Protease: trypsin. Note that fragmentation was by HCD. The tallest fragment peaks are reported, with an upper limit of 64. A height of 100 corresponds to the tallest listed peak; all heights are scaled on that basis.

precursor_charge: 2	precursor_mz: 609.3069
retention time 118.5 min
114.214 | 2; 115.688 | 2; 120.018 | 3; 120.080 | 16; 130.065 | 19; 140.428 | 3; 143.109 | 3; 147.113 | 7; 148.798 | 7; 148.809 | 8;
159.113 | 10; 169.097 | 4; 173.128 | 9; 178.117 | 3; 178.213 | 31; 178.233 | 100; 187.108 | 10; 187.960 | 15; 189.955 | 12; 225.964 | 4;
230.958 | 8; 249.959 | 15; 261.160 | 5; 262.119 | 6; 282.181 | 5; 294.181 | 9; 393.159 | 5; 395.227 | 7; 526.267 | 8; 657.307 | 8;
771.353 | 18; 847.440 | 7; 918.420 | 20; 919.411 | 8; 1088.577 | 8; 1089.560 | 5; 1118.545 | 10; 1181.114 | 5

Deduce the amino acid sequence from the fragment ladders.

Taking the precursor at m/z 609.3069 with its charge of 2+, we get a neutral mass of 1216.599 Da.

The y-ion series, read from the C-terminus, with a start of 19.018 (water plus a proton):
y1 147.113: +128.095 = K
y2 294.181: +147.068 = F
y3 395.227: +101.046 = T
y4 526.267: +131.040 = M
y5 657.307: +131.040 = M
y6 771.353: +114.046 = N
y7 918.420: +147.067 = F
y9 1118.545: +200.125 = possibly L/I + S, or T + V
How far from the last y ion to MH+? 99.06 = V

Result: V(200.125 Da)FNMMTFK, incomplete where a mass is shown.

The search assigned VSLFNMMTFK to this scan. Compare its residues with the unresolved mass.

SL weighs 200.116, for the gap of 200.125.
The peptide's calculated mass is 1216.598 Da.

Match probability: 99%
Ion assignments: 120.080 [F immonium], 147.113 [y1], 159.113 [a2], 169.097 [b2-18], 187.108 [b2], 282.181 [b3-18], 294.181 [y2], 393.159 [int(FNM)], 395.227 [y3], 526.267 [y4], 657.307 [y5], 771.353 [y6], 918.420 [y7], 1118.545 [y9]